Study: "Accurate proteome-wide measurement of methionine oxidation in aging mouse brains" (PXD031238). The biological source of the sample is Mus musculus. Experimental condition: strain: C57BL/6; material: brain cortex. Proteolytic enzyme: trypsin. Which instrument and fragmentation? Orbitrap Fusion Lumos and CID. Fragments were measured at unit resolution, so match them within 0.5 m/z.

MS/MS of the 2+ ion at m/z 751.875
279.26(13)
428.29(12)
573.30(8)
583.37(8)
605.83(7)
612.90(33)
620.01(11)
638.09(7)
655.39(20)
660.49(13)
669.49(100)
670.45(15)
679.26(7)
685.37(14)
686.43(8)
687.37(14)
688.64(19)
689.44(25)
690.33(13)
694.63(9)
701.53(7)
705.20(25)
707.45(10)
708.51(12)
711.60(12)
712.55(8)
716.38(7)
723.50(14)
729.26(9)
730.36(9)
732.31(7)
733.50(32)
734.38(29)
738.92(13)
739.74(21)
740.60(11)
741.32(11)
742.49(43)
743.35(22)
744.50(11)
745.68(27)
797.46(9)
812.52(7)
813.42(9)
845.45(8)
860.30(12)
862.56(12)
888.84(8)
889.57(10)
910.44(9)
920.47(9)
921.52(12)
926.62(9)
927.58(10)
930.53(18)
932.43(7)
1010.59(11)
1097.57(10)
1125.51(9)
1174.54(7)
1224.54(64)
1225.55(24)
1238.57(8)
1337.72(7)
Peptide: YEISPDKEYVLF (0.99)
Calculated mass: 1501.7341 Da; Share of listed intensity explained: 38%; Backbone bonds with an ion: 7 of 11; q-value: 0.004; Source protein: A-type potassium channel modulatory protein DPP6 (Dpp6, Q9Z218); Species: Mus musculus; Peptide ends: one end was not made by the enzyme; Order not fixed by the main ion series: Y1-E2, P5-D6, K7-Y9
Peaks accounted for: 279.26 [y2]; 573.30 [b5-NH3]; 605.83 [y10^2]; 612.90 [b10^2]; 669.49 [b11^2]; 687.37 [b6-H2O]; 705.20 [b6]; 742.49 [precursor-H2O^2]; 1010.59 [y8]; 1097.57 [y9]; 1125.51 [b9]; 1224.54 [b10]; 1225.55 [b10 iso1]; 1337.72 [b11]